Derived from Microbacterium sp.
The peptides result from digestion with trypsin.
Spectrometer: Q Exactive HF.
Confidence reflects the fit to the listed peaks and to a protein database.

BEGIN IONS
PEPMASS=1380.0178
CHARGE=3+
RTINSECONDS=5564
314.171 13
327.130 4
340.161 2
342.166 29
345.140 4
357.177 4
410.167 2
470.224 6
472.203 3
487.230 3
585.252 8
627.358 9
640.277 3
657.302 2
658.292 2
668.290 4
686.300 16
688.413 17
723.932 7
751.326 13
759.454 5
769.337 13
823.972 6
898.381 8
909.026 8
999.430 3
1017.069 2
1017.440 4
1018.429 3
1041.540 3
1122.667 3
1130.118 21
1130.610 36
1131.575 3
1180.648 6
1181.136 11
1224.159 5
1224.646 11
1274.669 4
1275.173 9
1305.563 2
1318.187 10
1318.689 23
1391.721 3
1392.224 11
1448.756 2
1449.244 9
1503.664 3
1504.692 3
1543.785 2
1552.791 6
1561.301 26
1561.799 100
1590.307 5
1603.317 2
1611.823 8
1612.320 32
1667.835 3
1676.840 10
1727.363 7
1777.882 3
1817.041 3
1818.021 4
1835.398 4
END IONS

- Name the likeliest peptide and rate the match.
  (+42.01)-ADIQDTTETPQNFSTSTPETDAVEAAPRPVLSVPGAAVGR
Certainty: 99%

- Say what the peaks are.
  1130.610 y23^2 isotope | 342.166 b3 | 1561.301 y31^2 | 1318.689 y27^2 isotope | 1130.118 y23^2 | 688.413 y14^2 | 686.300 b6 | 769.337 b7-H2O | 314.171 a3 | 1392.224 y28^2 isotope | 1318.187 y27^2 | 627.358 y7 | 1275.173 y26^2 isotope | 909.026 y19^2 | 898.381 b8-H2O | 1611.823 y32^2 | 585.252 b5 | 723.932 y15^2 | 470.224 b4 | 823.972 y17^2 | 1552.791 y31-NH3^2 | 1224.159 y25^2 | 759.454 y16^2 | 345.140 internal QDT | 1274.669 y26^2 | 357.177 internal DIQ | 1017.440 b9 | 668.290 b6-H2O | 327.130 internal QDT-H2O | 1391.721 y28^2 | 1817.041 y19 | 1122.667 y12 | 1503.664 b13 | 472.203 internal DIQD | 1667.835 y33-NH3^2 | 487.230 internal PQNF | 999.430 b9-H2O | 1603.317 y32-NH3^2 | 1017.069 y21^2 | 340.161 internal PQN | 1448.756 y29^2

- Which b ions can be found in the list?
  b3, b4, b5, b6, b9 and b13.